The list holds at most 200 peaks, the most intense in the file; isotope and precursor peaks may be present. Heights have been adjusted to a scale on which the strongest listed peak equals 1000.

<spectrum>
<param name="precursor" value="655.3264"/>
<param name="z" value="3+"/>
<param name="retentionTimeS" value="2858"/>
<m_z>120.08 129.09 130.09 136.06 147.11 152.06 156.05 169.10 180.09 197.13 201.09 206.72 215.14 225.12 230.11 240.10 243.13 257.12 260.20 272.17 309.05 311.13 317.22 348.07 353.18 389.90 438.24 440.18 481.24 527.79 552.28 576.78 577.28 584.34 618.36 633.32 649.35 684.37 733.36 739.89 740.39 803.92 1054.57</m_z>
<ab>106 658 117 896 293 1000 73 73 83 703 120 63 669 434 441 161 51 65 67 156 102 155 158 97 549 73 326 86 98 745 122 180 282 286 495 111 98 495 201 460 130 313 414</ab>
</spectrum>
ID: ELQQAELPNRS[+79.9663]PGFGIK
Probability: 0.99
Close rivals: n/a
Molecular formula: C83H135N24O29P; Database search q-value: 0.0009; Protein match: Pre-mRNA-processing factor 40 homolog B (PRPF40B, Q6NWY9); Residues: 822-838; Species: Homo sapiens; Observed mass: 1962.957 Da; Residues the ladder does not order: E1-L2, A5-E6, P8-S11, P12-F14
Identified fragments: y10-H3PO4²⁺ (527.79) | a2 (215.14) | b3-H2O (353.18) | y13-H3PO4²⁺ (684.37) | y6 (618.36) | b2-H2O (225.12) | y10-H3PO4 (1054.57) | y1 (147.11) | y11-H3PO4²⁺ (584.34) | y13²⁺ (733.36) | y10²⁺ (576.78) | y3 (317.22) | b5-H2O (552.28) | internal AE (201.09) | y1-NH3 (130.09) | y11²⁺ (633.32) | immonium F (120.08) | b4-H2O (481.24) | y2 (260.20) | internal QQ (257.12) | b2 (243.13)

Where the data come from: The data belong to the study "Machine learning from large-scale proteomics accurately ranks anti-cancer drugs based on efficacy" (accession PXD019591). Taxon: Homo sapiens. Sample details: material: cancer cell line. The enzyme used for digestion was trypsin. The experiment used Q Exactive Plus as its mass spectrometer.